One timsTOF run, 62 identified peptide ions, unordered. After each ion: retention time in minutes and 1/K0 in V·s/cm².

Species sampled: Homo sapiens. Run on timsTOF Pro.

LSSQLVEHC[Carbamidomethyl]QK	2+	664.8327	22.4	0.978
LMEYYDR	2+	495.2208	35.0	0.833
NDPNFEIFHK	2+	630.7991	47.1	0.906
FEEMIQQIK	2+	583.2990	49.6	0.900
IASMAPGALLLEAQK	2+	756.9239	71.4	1.032
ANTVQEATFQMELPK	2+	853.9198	63.4	1.067
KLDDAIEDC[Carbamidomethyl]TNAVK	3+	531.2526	39.8	0.787
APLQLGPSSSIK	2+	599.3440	45.7	0.922
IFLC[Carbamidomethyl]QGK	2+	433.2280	33.8	0.765
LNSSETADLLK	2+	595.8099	44.0	0.901
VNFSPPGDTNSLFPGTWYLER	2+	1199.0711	93.3	1.287
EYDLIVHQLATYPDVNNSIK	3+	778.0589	73.8	0.900
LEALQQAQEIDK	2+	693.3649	45.1	0.961
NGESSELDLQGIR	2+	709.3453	49.4	0.962
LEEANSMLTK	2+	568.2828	34.9	0.890
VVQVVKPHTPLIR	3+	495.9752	38.3	0.825
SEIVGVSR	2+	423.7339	26.8	0.776
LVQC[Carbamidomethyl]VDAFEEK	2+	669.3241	46.1	0.990
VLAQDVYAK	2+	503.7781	32.5	0.866
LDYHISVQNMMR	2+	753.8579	58.4	1.018
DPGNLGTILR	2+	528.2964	55.7	0.876
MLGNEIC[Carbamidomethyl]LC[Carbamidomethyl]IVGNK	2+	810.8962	70.4	1.040
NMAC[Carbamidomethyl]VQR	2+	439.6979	15.2	0.775
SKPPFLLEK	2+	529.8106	39.8	0.873
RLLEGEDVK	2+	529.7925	24.8	0.871
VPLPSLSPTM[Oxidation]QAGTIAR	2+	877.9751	61.6	1.093
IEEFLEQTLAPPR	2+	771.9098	68.8	1.045
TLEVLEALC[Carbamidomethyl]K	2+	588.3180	69.8	0.904
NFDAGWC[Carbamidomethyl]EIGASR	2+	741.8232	57.7	0.966
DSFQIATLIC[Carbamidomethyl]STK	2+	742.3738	77.3	1.023
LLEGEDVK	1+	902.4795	29.6	1.098
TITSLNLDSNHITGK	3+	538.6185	47.2	0.834
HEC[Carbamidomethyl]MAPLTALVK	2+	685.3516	52.9	0.967
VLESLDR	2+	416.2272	30.7	0.792
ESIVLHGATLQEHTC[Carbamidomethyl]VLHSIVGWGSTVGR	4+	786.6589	71.0	1.011
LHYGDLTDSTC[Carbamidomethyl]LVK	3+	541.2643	51.8	0.802
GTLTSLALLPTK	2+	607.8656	69.2	0.940
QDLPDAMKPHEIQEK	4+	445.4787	36.6	0.796
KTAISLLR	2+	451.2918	33.1	0.827
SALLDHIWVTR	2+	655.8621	63.2	0.989
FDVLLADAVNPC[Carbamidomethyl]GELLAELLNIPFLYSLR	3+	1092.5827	114.8	1.116
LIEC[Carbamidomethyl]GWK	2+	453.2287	36.8	0.776
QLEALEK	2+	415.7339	26.0	0.777
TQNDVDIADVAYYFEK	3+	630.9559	84.9	0.911
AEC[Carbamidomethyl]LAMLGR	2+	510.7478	44.7	0.862
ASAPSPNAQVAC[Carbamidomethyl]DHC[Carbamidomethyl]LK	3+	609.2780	30.8	0.837
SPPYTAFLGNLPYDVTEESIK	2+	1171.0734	94.5	1.257
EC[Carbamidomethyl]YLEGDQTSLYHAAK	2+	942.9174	43.9	1.142
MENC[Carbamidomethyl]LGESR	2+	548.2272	22.0	0.870
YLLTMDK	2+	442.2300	43.7	0.800
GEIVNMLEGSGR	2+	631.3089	54.3	0.914
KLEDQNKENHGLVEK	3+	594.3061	15.8	0.834
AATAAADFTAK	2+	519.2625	28.1	0.828
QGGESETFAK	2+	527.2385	17.7	0.831
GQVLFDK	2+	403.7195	32.0	0.775
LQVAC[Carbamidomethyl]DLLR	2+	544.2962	55.1	0.876
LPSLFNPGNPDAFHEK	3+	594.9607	63.3	0.887
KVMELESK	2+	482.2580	17.2	0.814
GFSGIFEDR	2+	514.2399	53.4	0.855
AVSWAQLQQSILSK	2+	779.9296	77.6	1.040
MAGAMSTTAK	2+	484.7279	17.6	0.811
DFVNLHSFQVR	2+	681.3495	61.8	1.003